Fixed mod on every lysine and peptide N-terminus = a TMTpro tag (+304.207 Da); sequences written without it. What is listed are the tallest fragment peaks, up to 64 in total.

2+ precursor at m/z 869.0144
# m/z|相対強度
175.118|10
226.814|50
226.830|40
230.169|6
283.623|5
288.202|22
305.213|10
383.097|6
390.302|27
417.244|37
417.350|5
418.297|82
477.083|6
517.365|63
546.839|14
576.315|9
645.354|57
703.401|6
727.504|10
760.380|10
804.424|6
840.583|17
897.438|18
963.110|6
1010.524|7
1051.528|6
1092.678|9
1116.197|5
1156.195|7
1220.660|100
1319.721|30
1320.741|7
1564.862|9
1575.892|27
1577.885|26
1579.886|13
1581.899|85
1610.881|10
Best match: IVPLIHDIDELR
Match confidence: 0.99
Theoretical neutral mass: 1736.0157 Da
Intensity explained: 62%
Bonds covered: 9 of 11
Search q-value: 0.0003
What each peak is: y1 = 175.12, y2 = 288.20, whole tag = 305.21, a1 = 390.30, y3 = 417.24, b1 = 418.30, b2 = 517.37, b7²⁺ = 546.84, int PLIHD = 576.32, y5 = 645.35, b4 = 727.50, y6 = 760.38, b5 = 840.58, y7 = 897.44, y8 = 1010.52, b7 = 1092.68, y10 = 1220.66, y11 = 1319.72

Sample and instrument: The peptides result from digestion with trypsin. Instrument used: Orbitrap Fusion Lumos.